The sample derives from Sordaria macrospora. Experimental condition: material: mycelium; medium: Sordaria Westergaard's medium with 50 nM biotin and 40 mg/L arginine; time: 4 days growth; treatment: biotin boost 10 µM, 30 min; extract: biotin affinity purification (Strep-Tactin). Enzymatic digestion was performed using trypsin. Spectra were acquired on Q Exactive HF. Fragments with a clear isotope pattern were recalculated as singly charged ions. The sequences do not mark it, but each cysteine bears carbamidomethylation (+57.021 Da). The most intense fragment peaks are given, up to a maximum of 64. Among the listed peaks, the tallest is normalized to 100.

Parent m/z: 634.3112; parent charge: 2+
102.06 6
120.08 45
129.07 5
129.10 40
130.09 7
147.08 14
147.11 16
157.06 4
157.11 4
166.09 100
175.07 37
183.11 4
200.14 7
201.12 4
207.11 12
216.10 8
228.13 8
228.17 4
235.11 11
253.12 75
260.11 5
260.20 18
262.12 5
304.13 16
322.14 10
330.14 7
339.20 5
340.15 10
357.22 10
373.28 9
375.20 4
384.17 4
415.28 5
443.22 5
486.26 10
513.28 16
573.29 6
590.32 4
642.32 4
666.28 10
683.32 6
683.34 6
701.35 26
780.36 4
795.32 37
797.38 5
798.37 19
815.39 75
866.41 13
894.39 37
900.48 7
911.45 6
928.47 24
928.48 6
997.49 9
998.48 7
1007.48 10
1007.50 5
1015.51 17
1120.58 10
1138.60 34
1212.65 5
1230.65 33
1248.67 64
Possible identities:
  KVEESQNISSF, firm
Modifications: none | Molecular formula: C54H86N14O21 | Monoisotopic mass: 1266.6092 Da | Precursor mass error: -1.1 ppm | Backbone bonds with an ion: 9 of 10 | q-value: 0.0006 | Organism: Sordaria macrospora | Neutral mass: 1266.608 Da | Peptide ends: one end was not made by the enzyme | Residues the ladder does not order: K1-V2
Annotation:
102.06 6 imm(E)
120.08 45 imm(F)
129.07 5 ?
129.10 40 ?
130.09 7 ?
147.08 14 int(SS-CO)
147.11 16 ?
157.06 4 int(SS-H2O)
157.11 4 ?
166.09 100 y1
175.07 37 int(SS)
183.11 4 int(IS-H2O)
200.14 7 int(NI-CO)
201.12 4 int(IS)
207.11 12 ?
216.10 8 int(SQ)
228.13 8 int(NI)
228.17 4 b2
235.11 11 y2-H2O
253.12 75 y2
260.11 5 ?
260.20 18 ?
262.12 5 ?
304.13 16 ?
322.14 10 y3-H2O
330.14 7 int(SQN)
339.20 5 b3-H2O
340.15 10 y3
357.22 10 b3
373.28 9 ?
375.20 4 ?
384.17 4 ?
415.28 5 ?
443.22 5 int(SQNI)
486.26 10 b4
513.28 16 ?
573.29 6 b5
590.32 4 ?
642.32 4 ?
666.28 10 ?
683.32 6 ?
683.34 6 b6-H2O
701.35 26 b6
780.36 4 ?
795.32 37 ?
797.38 5 b7-H2O
798.37 19 b7-NH3
815.39 75 b7
866.41 13 ?
894.39 37 y8-NH3
900.48 7 a8
911.45 6 b8-NH3
928.47 24 b8
928.48 6 ?
997.49 9 b9-H2O
998.48 7 b9-NH3
1007.48 10 ?
1007.50 5 ?
1015.51 17 b9
1120.58 10 ?
1138.60 34 ?
1212.65 5 ?
1230.65 33 ?
1248.67 64 ?